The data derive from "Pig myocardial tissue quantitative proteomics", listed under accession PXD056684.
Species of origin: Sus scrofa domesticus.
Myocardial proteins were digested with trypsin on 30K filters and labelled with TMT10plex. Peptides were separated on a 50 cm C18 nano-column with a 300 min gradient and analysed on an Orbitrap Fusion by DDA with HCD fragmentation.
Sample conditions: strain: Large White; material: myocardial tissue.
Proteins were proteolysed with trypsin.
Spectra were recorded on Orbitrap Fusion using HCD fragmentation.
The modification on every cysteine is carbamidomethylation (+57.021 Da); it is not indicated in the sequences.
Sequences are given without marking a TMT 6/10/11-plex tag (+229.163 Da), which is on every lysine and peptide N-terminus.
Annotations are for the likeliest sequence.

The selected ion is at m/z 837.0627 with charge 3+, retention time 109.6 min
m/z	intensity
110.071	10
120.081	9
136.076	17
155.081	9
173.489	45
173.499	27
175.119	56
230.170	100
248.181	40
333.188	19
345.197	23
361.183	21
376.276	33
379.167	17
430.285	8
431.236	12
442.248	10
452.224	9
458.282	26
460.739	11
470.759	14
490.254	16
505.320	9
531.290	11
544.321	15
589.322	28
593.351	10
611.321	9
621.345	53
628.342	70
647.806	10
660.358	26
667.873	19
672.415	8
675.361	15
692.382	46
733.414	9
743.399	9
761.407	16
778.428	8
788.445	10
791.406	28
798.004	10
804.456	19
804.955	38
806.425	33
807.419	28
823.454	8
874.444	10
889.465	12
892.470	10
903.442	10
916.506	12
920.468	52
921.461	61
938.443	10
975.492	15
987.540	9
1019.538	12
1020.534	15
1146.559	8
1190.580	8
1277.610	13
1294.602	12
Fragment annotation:
- 175.119: y1+ +R
- 431.236: y3+ +QQ
- 544.321: y4+ +L
- 675.361: y5+ +M
- 788.445: y6+ +L
- 916.506: y7+ +Q
- 987.540: y8+ +A
- 490.254: b2+ +EM
- 589.322: b3+ +V
- 660.358: b4+ +A
- 761.407: b5+ +T
- 889.465: b6+ +Q
- 1146.559: b8+ +QE
- 743.399: b5-H2O+
- 733.414: a5+
- 230.170: intact tag
Peptide matches: {"EMVATQQEM[+15.9949]NDAQLMLQQR": "90%"}
Modifications: oxidation on M9
Formula: C99[13C]4H174N29[15N]O36S3
Mass error: -12.4 ppm
Protein: NADH dehydrogenase [ubiquinone] 1 beta subcomplex subunit 7 (NDUFB7, F1SCH1)
Position in protein: 38-56
Species: Sus scrofa
Measured neutral mass: 2508.166 Da